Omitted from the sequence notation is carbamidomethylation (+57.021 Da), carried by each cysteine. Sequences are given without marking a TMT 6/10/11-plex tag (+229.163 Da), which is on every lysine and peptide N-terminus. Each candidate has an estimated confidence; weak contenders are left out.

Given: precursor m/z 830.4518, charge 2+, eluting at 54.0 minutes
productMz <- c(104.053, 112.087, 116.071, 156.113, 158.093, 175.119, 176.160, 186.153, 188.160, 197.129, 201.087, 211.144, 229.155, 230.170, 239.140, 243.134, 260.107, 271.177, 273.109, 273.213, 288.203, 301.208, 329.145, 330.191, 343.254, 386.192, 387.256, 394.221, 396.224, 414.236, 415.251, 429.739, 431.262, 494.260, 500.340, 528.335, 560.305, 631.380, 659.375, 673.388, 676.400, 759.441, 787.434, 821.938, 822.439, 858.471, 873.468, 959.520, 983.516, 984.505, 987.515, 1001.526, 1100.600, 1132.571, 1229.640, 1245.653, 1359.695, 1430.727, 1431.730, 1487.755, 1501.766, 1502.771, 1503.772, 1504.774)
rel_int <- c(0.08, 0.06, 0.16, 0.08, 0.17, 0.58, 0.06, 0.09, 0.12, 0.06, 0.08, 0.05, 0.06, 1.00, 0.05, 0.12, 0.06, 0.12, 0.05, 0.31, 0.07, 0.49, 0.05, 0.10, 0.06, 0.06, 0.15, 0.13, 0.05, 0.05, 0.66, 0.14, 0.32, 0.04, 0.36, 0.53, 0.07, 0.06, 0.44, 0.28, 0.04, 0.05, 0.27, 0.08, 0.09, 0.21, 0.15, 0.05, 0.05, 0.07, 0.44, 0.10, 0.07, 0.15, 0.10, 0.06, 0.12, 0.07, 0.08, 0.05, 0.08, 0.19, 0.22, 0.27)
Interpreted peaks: 104.053 (immonium M), 112.087 (immonium R-NH3), 158.093 (y1-NH3), 175.119 (y1), 201.087 (AE internal), 230.170 (intact tag), 243.134 (EI internal), 260.107 (MQ internal), 271.177 (y2-NH3), 273.109 (EE[Methyl] internal), 273.213 (a1), 288.203 (y2), 301.208 (b1), 329.145 (QAE internal), 386.192 (IEE[Methyl] internal), 387.256 (a2), 414.236 (y3-NH3), 415.251 (b2), 431.262 (y3), 500.340 (a3), 528.335 (b3), 560.305 (y4), 631.380 (a4), 659.375 (b4), 673.388 (y5), 759.441 (a5), 787.434 (b5), 821.938 (prec-NH3²⁺), 822.439 (prec-NH3²⁺ M+1), 858.471 (b6), 873.468 (y7), 959.520 (a7), 983.516 (y8-H2O), 984.505 (y8-NH3), 987.515 (b7), 1001.526 (y8), 1100.600 (b8), 1132.571 (y9), 1229.640 (b9), 1245.653 (y10), 1359.695 (y11)
Assignment: ANLMQAEIEE[Methyl]LR [90%]
Modified residues: methylation on E10; Monoisotopic mass: 1658.8864 Da; Intensity explained: 78%; Bond coverage: 11 of 11; From protein: Myosin-4 (Myh4, Q5SX39); Position in protein: 1682-1693; Organism: Mus musculus; Observed mass: 1658.889 Da

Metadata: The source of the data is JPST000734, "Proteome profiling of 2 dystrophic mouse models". Species of origin: Mus musculus. Conditions of this sample: strain: C57BL/6 background; material: tibialis anterior muscle; health: mixed: healthy and Duchenne muscular dystrophy models; time: 16 weeks of age; multiplexed genotypes: wild type, mdx, mdx52 (3 mice each); fraction: IEF fraction 54. Cleavage enzyme: trypsin. Peptides were fragmented with HCD and the spectra were recorded on Q Exactive.